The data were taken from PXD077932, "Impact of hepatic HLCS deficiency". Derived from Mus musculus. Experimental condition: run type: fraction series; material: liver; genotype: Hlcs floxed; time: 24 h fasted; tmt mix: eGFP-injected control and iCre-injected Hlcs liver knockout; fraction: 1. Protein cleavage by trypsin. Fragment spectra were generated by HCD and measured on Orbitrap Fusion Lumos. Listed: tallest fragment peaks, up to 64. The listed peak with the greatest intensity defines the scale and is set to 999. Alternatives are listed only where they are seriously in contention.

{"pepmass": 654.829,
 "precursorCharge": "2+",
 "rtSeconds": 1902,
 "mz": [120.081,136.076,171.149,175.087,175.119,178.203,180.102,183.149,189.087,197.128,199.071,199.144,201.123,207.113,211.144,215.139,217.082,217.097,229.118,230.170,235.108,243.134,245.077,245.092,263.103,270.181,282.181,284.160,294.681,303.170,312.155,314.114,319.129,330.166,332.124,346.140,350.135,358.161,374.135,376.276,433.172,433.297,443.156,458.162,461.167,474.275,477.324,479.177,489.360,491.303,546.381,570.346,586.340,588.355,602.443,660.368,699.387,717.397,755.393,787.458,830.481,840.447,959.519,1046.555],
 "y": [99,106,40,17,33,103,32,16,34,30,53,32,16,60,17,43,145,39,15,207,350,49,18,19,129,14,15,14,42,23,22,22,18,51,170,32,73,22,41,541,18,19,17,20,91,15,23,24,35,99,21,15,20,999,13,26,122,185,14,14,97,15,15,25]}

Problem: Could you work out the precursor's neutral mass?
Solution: A neutral mass of 1307.643 Da follows from (m/z − 1.00728) × 2.

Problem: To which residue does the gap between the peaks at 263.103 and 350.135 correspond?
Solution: Gap 87.032: serine (S), residue mass 87.032.

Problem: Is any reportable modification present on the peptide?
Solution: Yes, specifically a TMT 6/10/11-plex tag on K9.

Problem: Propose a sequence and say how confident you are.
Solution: DFSELEPDK(tmt) (confidence 0.99)

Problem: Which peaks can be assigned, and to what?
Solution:
120.081  imm(F)
189.087  int. SE-CO
199.071  int. SE-H2O
215.139  int. EL-CO
217.082  int. SE
230.170  whole tag
235.108  a2
243.134  int. EL
245.092  b2-H2O
263.103  b2
312.155  int. SEL-H2O
330.166  int. SEL
332.124  b3-H2O
350.135  b3
376.276  y1
461.167  b4-H2O
474.275  y2-NH3
479.177  b4
491.303  y2
570.346  y3-H2O
588.355  y3
699.387  y4-H2O
717.397  y4
830.481  y5
959.519  y6
1046.555  y7

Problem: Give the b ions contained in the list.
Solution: b2, b3 and b4.